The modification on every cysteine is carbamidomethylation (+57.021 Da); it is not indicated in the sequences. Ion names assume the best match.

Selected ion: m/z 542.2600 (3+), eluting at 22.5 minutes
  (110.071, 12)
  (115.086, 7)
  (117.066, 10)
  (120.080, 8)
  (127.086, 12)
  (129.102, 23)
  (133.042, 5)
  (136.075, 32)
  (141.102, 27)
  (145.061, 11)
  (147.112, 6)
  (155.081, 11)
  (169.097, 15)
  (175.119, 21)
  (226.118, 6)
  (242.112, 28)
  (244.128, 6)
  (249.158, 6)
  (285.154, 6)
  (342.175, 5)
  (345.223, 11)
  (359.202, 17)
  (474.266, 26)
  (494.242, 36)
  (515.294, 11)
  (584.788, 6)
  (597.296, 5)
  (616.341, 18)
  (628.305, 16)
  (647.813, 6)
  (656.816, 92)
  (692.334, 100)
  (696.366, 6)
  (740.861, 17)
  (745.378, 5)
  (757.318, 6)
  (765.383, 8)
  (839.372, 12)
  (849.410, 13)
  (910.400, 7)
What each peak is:
175.12  y1
345.22  y3
474.27  y4
849.41  y7
584.79  y9(2+)
628.31  y10(2+)
656.82  y11(2+)
692.33  y12(2+)
740.86  y13(2+)
494.24  y13(3+)
145.06  b2
242.11  b3
647.81  y11-H2O(2+)
117.07  a2
127.09  int. GP-CO
141.10  int. PA-CO
155.08  int. GP
169.10  int. PA
226.12  int. GPA
136.08  Y immonium
Ranked matches:
1. SGPAGSYRPYDEGLR (firm, 99%)
Formula: C70H105N21O24 | Error: -3.7 ppm | Taxon: Homo sapiens | Neutral mass: 1623.758 Da

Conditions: organism=Homo sapiens. Conditions of this sample: material: urine; clinical group: healthy; extract: protein fraction (ultrafiltration retentate, digested); fraction: fraction 6; method: LC-MS/MS, Q Exactive. Tandem mass spectra were obtained by HCD.